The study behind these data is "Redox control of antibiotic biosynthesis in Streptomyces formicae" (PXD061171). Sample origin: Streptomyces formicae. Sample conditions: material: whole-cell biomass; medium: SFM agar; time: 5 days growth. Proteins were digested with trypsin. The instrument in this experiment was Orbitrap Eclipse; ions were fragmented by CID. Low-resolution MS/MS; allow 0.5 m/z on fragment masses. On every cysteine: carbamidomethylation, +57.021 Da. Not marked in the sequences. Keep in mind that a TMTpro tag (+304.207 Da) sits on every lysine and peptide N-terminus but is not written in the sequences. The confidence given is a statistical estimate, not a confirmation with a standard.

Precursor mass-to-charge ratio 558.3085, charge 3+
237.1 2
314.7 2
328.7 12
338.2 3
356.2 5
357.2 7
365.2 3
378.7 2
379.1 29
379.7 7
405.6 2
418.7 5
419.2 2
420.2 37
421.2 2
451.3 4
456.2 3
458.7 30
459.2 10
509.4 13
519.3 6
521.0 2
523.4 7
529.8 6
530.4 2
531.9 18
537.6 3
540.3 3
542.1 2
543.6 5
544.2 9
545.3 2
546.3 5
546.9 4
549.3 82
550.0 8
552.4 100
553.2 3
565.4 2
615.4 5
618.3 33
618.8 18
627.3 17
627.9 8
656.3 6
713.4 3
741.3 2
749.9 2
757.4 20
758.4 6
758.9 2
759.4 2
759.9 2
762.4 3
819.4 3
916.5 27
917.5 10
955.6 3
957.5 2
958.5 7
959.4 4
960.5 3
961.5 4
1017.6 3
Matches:
- DVHTPGFAGAVAAR [almost certain, 99%]
Chemical formula: C68[13C]7H118N20[15N]2O21; Precursor error: +1.2 ppm; Share of listed intensity explained: 59%; Bond coverage: 8 of 13; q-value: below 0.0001; Precursor neutral mass: 1671.904 Da
Fragment annotation: b3(2+) = 328.7; b4(2+) = 379.1; b1 = 420.2; b1+i = 421.2; y10(2+) = 458.7; y11(2+) = 509.4; b2 = 519.3; b7(2+) = 529.8; y6 = 544.2; y6+i = 545.3; precursor-H2O(3+) = 552.4; y7 = 615.4; y13-H2O(2+) = 618.3; y13(2+) = 627.3; b3 = 656.3; b4 = 757.4; b4+i = 758.4; y8 = 762.4; y9 = 819.4; y10 = 916.5; y10+i = 917.5; y11 = 1017.6